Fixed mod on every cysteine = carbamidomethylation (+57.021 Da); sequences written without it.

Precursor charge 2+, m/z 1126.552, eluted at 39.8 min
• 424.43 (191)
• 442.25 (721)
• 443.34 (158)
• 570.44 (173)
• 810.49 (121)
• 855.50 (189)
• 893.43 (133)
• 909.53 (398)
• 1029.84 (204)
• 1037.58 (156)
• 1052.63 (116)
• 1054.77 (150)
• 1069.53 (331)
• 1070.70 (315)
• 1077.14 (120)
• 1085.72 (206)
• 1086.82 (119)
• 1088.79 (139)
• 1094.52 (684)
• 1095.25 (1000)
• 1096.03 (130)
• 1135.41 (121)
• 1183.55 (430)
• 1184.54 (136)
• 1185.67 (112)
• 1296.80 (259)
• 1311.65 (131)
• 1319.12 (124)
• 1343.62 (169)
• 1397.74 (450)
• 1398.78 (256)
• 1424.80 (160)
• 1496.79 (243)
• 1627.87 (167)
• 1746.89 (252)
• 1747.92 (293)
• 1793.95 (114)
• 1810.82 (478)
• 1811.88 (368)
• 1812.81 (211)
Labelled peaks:
442.25,y4
1810.82,b15
1397.74,y12
1183.55,y10
909.53,y8
1811.88,b15 iso1
1069.53,y9
1296.80,y11
1398.78,y12 iso1
1496.79,y13
855.50,b7
570.44,y5
1343.62,b11
1627.87,y14
443.34,y4 iso1
1184.54,y10 iso1
Best hit: KFTTM[+15.9949]MVTLNCPELQPPTK (0.80) or KFTTMM[+15.9949]VTLNCPELQPPTK (0.10)
The site of the modification is ambiguous.
Protein: Gremlin-1 (GREM1, O60565)
Residues: 148-166

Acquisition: Sampled organism(s): Homo sapiens. Conditions of this sample: strain: endometrial stromal cells from menstrual blood; material: conditioned medium (secretome); treatment: sublethal H2O2 oxidative stress (senescent); time: 7 days after oxidative stress; medium: serum-free DMEM/F12, 16 h conditioning. The sample was digested using trypsin. Spectrometer: LTQ Orbitrap Velos. The fragment scans are low resolution (about ±0.5 m/z).